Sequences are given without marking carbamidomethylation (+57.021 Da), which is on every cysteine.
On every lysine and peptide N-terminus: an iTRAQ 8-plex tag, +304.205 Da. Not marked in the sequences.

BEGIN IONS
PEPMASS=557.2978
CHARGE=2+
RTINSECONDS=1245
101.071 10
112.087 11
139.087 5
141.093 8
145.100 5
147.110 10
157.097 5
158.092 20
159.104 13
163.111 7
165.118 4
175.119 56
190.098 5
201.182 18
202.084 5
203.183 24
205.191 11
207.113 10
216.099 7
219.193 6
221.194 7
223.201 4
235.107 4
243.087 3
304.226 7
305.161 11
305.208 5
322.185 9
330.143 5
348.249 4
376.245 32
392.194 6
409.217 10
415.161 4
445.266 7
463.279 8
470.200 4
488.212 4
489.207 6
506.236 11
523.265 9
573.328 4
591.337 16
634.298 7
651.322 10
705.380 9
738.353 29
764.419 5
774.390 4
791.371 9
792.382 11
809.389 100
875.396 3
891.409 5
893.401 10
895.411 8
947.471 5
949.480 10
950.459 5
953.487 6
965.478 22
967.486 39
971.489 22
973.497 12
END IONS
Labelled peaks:
m/z 175.119: y1 +R
m/z 322.185: y2 +F
m/z 409.217: y3 +S
m/z 523.265: y4 +N
m/z 651.322: y5 +Q
m/z 738.353: y6 +S
m/z 376.245: b1 +A
m/z 463.279: b2 +S
m/z 591.337: b3 +Q
m/z 705.380: b4 +N
m/z 158.092: y1-NH3
m/z 305.161: y2-NH3
m/z 392.194: y3-NH3
m/z 506.236: y4-NH3
m/z 634.298: y5-NH3
m/z 445.266: b2-H2O
m/z 573.328: b3-H2O
m/z 774.390: b5-H2O
m/z 348.249: a1
m/z 101.071: immonium Q
m/z 112.087: immonium R-NH3
ID: ASQNSFR (confidence 0.99)
Modified residues: only the fixed ones
Chemical formula: C40[13C]7H76N15[15N]O15
Precursor mass error: -6.4 ppm
Matched intensity: 38%
Stretches of unproven order: none

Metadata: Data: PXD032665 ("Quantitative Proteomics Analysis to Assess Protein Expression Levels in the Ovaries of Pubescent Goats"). Taxonomy: Capra hircus. Sample details: strain: Anhui white goat; material: ovary; itraq mix: prepubertal and pubertal ovaries. The protease here was trypsin. The measurements were made on Q Exactive HF.